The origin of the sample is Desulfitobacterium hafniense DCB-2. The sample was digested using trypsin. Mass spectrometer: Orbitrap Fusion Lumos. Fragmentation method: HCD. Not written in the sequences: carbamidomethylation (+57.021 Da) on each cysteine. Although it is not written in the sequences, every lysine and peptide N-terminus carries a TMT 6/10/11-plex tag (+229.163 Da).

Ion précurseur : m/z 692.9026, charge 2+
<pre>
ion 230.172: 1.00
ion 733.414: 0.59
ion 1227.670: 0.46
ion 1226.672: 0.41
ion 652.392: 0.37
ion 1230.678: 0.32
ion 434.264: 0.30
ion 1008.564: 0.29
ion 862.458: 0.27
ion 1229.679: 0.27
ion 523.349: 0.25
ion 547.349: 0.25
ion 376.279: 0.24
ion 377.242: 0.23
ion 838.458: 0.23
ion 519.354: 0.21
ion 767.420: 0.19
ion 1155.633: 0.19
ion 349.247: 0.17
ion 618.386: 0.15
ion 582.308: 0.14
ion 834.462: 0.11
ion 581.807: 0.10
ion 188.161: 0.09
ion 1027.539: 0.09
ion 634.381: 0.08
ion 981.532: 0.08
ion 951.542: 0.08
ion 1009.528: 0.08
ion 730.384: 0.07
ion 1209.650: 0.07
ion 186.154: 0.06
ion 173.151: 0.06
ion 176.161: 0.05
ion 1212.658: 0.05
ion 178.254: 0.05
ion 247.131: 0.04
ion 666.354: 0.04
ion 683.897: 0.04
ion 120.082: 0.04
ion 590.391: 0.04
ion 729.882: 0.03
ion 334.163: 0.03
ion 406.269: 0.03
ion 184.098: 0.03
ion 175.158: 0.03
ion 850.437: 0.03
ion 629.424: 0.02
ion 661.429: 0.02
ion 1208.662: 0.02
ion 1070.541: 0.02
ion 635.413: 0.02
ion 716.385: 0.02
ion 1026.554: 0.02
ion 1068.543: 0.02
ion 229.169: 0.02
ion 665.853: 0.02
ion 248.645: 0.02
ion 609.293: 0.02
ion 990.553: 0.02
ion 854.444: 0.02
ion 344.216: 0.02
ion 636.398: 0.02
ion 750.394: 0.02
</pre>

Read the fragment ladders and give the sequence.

For precursor m/z 692.9026 and charge 2+: neutral mass 1383.791 Da.

y ladder, read from the C-terminal end, beginning with water plus a proton (19.018):
y1 376.279: +357.261 = K(+229.16)
y2 523.349: +147.070 = F
y3 652.392: +129.043 = E
y4 767.420: +115.028 = D
y5 838.458: +71.038 = A
y6 951.542: +113.084 = L/I
y7 1008.564: +57.022 = G
What remains between the final y ion and the whole peptide (MH+)? 376.23 = F with the terminal +229.16

Reading the b ions from the N-terminus, with a proton (1.007) as the start:
b1 377.242: +376.235 = F with the terminal +229.16
b2 434.264: +57.022 = G
b3 547.349: +113.085 = L/I
b4 618.386: +71.037 = A
b5 733.414: +115.028 = D
b6 862.458: +129.044 = E
b7 1009.528: +147.070 = F
Delta (MH+ - H2O - last b): 357.26 = K(+229.16)

Peptide: FGLADEFK | calculated mass: 1383.780 Da. The mass differences alone cannot distinguish L from I.

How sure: secure
Assigned peaks:
  120.082 immonium F
  230.172 cleaved tag
  349.247 a1
  376.279 y1
  377.242 b1
  406.269 a2
  434.264 b2
  519.354 a3
  523.349 y2
  547.349 b3
  590.391 a4
  618.386 b4
  634.381 y3-H2O
  652.392 y3
  683.897 p-H2O++
  733.414 b5
  750.394 y4-NH3
  767.420 y4
  834.462 a6
  838.458 y5
  862.458 b6
  951.542 y6
  981.532 a7
  990.553 y7-H2O
  1008.564 y7
  1009.528 b7